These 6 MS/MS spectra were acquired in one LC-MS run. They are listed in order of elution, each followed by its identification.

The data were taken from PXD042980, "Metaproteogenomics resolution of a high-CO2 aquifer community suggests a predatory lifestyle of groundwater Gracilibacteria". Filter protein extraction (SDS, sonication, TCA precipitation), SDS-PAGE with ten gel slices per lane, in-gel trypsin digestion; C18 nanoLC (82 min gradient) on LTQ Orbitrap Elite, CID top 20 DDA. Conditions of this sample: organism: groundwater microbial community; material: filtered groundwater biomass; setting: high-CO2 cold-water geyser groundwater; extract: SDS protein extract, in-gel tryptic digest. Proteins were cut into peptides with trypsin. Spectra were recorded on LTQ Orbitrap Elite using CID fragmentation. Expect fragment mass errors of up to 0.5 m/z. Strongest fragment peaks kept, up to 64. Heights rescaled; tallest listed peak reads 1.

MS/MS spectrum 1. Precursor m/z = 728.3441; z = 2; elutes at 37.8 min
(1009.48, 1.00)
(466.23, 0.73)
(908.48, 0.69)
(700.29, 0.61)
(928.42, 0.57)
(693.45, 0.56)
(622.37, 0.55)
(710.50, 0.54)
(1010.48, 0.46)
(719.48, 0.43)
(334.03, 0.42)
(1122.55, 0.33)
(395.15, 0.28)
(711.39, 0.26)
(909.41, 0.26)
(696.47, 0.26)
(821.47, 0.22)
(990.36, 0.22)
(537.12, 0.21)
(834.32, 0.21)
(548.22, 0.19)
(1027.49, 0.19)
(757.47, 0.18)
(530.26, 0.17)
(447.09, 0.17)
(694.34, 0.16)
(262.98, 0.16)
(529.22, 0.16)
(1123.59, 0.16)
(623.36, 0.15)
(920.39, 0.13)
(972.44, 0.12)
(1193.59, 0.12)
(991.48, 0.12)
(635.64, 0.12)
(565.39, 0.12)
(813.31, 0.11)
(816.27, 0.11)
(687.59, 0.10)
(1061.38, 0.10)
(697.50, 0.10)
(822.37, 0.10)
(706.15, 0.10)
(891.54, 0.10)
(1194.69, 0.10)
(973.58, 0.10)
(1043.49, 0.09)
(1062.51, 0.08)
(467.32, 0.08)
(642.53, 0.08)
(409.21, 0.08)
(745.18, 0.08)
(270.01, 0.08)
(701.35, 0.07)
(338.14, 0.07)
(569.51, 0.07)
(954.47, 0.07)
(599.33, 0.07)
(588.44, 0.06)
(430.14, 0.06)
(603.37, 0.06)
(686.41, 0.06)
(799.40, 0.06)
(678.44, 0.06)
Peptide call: M[Oxidation]DALTSQAGVAGYR (0.90)
What each peak is: b2 (262.98); b3 (334.03); y2 (338.14); y3 (395.15); b4-NH3 (430.14); b4 (447.09); y4 (466.23); y4 isotope (467.32); b5-H2O (530.26); b5 (548.22); y5 (565.39); y12-H2O^2+ (588.44); y6 (622.37); y6 isotope (623.36); y7 (693.45); y7 isotope (694.34); parent-H2O^2+ (719.48); b7-H2O (745.18); b8-H2O (816.27); y8 (821.47); y8 isotope (822.37); b8 (834.32); y9 (908.48); y9 isotope (909.41); b10-H2O (972.44); b10-H2O isotope (973.58); b10 (990.36); y10 (1009.48); y10 isotope (1010.48); b11-H2O (1043.49); b11 (1061.38); b11 isotope (1062.51); y11 (1122.55); y11 isotope (1123.59); y12 (1193.59); y12 isotope (1194.69)

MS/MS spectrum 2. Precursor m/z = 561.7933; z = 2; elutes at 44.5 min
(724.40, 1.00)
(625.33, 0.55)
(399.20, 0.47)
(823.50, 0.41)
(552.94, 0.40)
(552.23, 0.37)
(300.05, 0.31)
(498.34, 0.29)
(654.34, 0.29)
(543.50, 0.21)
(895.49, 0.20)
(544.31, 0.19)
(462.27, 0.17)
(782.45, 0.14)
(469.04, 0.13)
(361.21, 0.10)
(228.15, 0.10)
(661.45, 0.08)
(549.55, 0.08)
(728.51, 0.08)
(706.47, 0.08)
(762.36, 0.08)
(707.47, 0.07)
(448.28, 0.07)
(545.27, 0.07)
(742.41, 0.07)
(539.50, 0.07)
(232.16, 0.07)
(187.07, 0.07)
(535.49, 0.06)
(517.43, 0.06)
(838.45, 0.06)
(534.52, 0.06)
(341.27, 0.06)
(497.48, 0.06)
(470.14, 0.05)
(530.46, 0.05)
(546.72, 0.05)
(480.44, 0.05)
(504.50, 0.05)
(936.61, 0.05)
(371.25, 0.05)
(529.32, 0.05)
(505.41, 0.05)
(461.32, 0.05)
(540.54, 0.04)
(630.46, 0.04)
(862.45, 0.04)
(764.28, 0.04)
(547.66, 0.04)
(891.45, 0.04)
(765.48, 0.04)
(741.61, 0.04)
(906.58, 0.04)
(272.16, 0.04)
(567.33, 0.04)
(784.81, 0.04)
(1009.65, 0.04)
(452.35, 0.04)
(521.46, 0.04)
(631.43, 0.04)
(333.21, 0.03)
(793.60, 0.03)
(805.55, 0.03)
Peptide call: DALVVYTEGR (0.99)
What each peak is: b2 (187.07); y2 (232.16); a3 (272.16); b3 (300.05); y3 (361.21); a4 (371.25); b4 (399.20); y4 (462.27); y8^2+ (469.04); b5 (498.34); parent-H2O^2+ (552.94); y5 (625.33); b6 (661.45); y6-H2O (706.47); y6 (724.40); b7 (762.36); y7-H2O (805.55); y7 (823.50); b8 (891.45); y8 (936.61)

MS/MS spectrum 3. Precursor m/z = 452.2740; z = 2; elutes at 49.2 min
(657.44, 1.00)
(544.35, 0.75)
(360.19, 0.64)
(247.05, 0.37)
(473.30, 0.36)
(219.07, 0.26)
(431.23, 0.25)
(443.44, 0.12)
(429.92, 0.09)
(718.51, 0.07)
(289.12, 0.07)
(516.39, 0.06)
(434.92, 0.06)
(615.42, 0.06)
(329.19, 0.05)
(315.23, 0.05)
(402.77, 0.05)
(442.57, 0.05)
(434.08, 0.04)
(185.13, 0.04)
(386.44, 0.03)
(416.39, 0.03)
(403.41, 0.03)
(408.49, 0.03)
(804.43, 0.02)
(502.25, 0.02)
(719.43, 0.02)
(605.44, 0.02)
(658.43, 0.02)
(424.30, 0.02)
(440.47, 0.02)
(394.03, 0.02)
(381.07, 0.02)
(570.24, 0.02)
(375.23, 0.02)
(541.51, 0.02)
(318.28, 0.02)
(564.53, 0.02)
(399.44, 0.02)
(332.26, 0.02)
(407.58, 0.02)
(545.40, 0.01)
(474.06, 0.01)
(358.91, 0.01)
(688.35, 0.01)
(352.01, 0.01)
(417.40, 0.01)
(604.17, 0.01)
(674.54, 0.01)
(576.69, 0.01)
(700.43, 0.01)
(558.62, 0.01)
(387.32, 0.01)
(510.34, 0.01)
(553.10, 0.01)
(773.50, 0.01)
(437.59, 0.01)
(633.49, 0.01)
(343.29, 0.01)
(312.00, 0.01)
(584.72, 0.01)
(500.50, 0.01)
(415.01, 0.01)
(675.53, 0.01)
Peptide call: VFLAIANR (0.99)
What each peak is: a2 (219.07); b2 (247.05); y2 (289.12); y6^2+ (329.19); y3 or b3 (360.19); y7^2+ (402.77); b4 (431.23); parent-H2O^2+ (443.44); y4 (473.30); a5 (516.39); y5 (544.35); y5 isotope (545.40); b6 (615.42); y6 (657.44); y6 isotope (658.43); y7 (804.43)

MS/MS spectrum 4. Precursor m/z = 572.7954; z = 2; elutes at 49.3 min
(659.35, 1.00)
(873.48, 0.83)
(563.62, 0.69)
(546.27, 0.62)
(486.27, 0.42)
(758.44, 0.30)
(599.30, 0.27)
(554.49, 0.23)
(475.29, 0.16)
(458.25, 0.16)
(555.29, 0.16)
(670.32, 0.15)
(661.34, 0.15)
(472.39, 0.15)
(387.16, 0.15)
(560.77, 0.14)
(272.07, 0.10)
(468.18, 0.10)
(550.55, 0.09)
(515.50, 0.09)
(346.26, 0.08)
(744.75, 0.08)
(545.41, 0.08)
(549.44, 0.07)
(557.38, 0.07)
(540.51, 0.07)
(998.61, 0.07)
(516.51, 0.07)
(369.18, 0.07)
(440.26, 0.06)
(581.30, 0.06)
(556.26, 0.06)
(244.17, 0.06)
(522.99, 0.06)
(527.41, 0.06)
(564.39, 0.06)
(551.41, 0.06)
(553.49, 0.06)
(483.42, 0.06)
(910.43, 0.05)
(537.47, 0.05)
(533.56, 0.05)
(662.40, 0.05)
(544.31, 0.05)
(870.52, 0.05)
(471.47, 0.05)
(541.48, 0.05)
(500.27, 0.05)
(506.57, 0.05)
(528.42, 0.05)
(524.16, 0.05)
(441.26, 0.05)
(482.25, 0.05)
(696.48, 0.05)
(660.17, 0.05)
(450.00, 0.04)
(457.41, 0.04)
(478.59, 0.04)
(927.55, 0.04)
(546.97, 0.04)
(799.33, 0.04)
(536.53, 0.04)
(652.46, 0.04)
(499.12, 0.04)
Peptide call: DGVDVLAEAGAK (0.99)
What each peak is: a3 (244.17); b3 (272.07); y4 (346.26); b4-H2O (369.18); b4 (387.16); a5 or y5-NH3 (458.25); b5-H2O (468.18); y5 (475.29); b5 (486.27); y11^2+ (515.50); y6 (546.27); parent-H2O^2+ (563.62); b6-H2O (581.30); b6 (599.30); y7 (659.35); y7 isotope (660.17); b7 (670.32); y8 (758.44); b8 (799.33); b9 (870.52); y9 (873.48); b10 (927.55); b11 (998.61)

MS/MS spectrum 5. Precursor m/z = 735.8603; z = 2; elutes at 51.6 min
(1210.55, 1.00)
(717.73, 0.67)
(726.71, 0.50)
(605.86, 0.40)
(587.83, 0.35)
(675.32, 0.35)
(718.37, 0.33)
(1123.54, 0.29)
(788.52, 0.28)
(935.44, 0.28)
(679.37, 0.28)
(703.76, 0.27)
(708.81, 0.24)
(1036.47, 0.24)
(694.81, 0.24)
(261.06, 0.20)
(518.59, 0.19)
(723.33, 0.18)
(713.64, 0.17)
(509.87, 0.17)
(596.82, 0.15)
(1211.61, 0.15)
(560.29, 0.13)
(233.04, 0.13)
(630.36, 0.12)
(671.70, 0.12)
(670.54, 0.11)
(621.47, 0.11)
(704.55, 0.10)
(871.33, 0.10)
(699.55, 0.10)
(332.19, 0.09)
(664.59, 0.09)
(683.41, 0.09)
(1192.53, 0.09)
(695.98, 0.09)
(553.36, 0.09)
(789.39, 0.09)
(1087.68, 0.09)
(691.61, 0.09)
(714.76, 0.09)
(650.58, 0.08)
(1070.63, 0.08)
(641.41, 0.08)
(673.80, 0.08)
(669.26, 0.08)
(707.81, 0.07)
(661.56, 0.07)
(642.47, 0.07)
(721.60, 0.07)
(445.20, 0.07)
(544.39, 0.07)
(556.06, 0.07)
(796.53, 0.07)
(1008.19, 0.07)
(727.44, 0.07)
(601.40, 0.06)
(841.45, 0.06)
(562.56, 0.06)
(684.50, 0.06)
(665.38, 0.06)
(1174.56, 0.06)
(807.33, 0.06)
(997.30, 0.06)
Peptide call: LFSSTM[Oxidation]IDDLAGGK (0.99)
What each peak is: a2 (233.04); y3 or b2 (261.06); y4 (332.19); y5 (445.20); y10-H2O^2+ (509.87); y11-H2O^2+ (553.36); y6 (560.29); y12^2+ (605.86); y7 (675.32); y13^2+ (679.37); b6 (683.41); parent-H2O^2+ (726.71); y8 (788.52); y8 isotope (789.39); b7 (796.53); y9 (935.44); y10 (1036.47); y11 (1123.54); b11-H2O or y12-H2O (1192.53); y12 (1210.55); y12 isotope (1211.61)

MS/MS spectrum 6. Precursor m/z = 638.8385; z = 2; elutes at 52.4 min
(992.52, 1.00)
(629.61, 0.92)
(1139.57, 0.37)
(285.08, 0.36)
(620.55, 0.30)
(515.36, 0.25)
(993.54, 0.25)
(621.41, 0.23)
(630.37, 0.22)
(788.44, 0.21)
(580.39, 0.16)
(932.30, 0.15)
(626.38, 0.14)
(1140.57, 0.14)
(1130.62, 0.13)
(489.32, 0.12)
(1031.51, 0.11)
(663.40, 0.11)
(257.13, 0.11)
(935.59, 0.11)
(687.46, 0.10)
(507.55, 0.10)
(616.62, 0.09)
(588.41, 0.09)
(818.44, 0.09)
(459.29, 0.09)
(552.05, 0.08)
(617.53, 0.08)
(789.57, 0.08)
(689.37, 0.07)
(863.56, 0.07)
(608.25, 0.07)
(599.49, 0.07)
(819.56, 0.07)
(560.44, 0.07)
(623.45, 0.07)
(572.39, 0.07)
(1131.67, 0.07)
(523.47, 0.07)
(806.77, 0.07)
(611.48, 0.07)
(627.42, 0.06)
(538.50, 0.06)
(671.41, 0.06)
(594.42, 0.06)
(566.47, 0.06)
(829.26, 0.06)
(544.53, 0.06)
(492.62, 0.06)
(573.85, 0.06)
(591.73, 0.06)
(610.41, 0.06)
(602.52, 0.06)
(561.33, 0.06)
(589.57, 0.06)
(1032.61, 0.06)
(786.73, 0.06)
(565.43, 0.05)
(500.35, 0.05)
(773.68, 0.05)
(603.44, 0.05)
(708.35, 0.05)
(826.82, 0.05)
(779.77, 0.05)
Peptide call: HFGFTVENVVK (0.99)
What each peak is: a2 (257.13); b2 (285.08); y4 (459.29); b4 (489.32); b5-H2O (572.39); y5 (588.41); parent-H2O^2+ (629.61); b6-H2O (671.41); y6 (687.46); b6 (689.37); y7 (788.44); y7 isotope (789.57); b7 (818.44); y8 (935.59); y9 (992.52); y9 isotope (993.54); b9 (1031.51); b9 isotope (1032.61); b10 (1130.62); b10 isotope (1131.67); y10 (1139.57); y10 isotope (1140.57)